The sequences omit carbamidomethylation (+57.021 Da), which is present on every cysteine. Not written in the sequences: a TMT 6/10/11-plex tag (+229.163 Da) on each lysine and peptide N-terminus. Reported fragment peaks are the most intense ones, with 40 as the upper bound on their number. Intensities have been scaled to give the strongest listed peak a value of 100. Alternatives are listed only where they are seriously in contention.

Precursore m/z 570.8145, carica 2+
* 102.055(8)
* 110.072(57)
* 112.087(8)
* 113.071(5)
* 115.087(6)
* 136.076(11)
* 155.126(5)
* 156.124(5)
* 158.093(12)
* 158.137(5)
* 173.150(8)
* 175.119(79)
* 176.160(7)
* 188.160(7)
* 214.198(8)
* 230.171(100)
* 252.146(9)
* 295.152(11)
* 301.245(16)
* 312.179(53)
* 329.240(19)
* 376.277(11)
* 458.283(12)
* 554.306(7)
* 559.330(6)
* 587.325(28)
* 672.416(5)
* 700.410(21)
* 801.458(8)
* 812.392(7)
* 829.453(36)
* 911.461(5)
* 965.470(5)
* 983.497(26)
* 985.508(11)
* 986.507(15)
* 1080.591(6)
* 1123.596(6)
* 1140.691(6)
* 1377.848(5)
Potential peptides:
1. VEELEHR [98%]
Chemical formula: C46[13C]4H82N13[15N]O16 | Monoisotopic mass: 1139.6138 Da | Precursor mass error: +0.6 ppm | Share of listed intensity explained: 74% | Bond coverage: 6 of 6 | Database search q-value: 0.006 | Organism: Homo sapiens | Measured neutral mass: 1139.614 Da
Peak identities:
| m/z | ion |
|---|---|
| 102.055 | Imm-E |
| 110.072 | Imm-H |
| 112.087 | Imm-R-NH3 |
| 158.093 | y1-NH3 |
| 175.119 | y1 |
| 230.171 | tag ion |
| 295.152 | y2-NH3 |
| 301.245 | a1 |
| 312.179 | y2 |
| 329.240 | b1 |
| 458.283 | b2 |
| 554.306 | y4 |
| 559.330 | a3 |
| 587.325 | b3 |
| 672.416 | a4 |
| 700.410 | b4 |
| 801.458 | a5 |
| 812.392 | y6 |
| 829.453 | b5 |

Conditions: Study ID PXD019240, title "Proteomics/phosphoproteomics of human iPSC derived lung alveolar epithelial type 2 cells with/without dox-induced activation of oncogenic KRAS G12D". The sample was taken from Homo sapiens. Sample conditions: strain: iPSC line with NKX2-1 GFP and SFTPC tdTomato reporters; material: iPSC-derived alveolar epithelial type 2 cells; genotype: doxycycline-inducible KRAS G12D in AAVS1; extract: whole proteome; tmt mix: doxycycline vs vehicle. Cleavage enzyme: trypsin. The peptides were measured on Q Exactive HF-X. Fragment peaks have been charge-reduced to 1+ wherever their charge could be determined.